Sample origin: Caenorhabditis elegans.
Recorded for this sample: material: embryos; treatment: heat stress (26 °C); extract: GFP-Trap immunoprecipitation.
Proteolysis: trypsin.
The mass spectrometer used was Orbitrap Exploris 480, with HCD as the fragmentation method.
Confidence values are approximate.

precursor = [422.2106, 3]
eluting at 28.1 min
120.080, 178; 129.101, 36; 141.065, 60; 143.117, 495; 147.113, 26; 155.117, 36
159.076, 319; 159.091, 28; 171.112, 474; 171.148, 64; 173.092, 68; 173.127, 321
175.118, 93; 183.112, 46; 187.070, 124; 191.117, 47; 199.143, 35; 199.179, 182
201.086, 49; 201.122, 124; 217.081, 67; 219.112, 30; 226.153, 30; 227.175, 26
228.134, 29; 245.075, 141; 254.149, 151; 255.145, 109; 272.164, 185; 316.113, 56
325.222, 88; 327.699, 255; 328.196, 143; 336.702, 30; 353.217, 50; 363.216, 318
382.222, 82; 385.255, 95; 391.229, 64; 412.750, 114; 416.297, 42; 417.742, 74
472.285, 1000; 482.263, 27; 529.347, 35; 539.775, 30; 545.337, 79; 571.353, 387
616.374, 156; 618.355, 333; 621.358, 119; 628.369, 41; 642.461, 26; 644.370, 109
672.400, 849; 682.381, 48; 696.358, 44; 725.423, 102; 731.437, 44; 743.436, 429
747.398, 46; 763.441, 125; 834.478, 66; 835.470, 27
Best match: DADEAFAEIKR - high, 99%
Cleavages seen: 8 of 10
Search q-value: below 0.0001
Source protein: Rho-associated protein kinase let-502 (let-502, P92199)
Taxon: Caenorhabditis elegans
Precursor neutral mass: 1263.610 Da
Assigned peaks:
120.080, 178 immonium F; 129.101, 36 ?; 141.065, 60 ?; 143.117, 495 ?; 147.113, 26 ?; 155.117, 36 ?
159.076, 319 a2; 159.091, 28 ?; 171.112, 474 ?; 171.148, 64 ?; 173.092, 68 ?; 173.127, 321 ?
175.118, 93 y1; 183.112, 46 ?; 187.070, 124 b2; 191.117, 47 ?; 199.143, 35 ?; 199.179, 182 ?
201.086, 49 ?; 201.122, 124 ?; 217.081, 67 ?; 219.112, 30 ?; 226.153, 30 ?; 227.175, 26 ?
228.134, 29 ?; 245.075, 141 ?; 254.149, 151 ?; 255.145, 109 ?; 272.164, 185 ?; 316.113, 56 ?
325.222, 88 ?; 327.699, 255 ?; 328.196, 143 ?; 336.702, 30 ?; 353.217, 50 ?; 363.216, 318 ?
382.222, 82 y6 2+; 385.255, 95 ?; 391.229, 64 ?; 412.750, 114 ?; 416.297, 42 y3; 417.742, 74 y7 2+
472.285, 1000 ?; 482.263, 27 y8 2+; 529.347, 35 ?; 539.775, 30 y9 2+; 545.337, 79 y4; 571.353, 387 ?
616.374, 156 y5; 618.355, 333 ?; 621.358, 119 ?; 628.369, 41 ?; 642.461, 26 ?; 644.370, 109 ?
672.400, 849 ?; 682.381, 48 ?; 696.358, 44 ?; 725.423, 102 ?; 731.437, 44 ?; 743.436, 429 ?
747.398, 46 ?; 763.441, 125 y6; 834.478, 66 y7; 835.470, 27 ?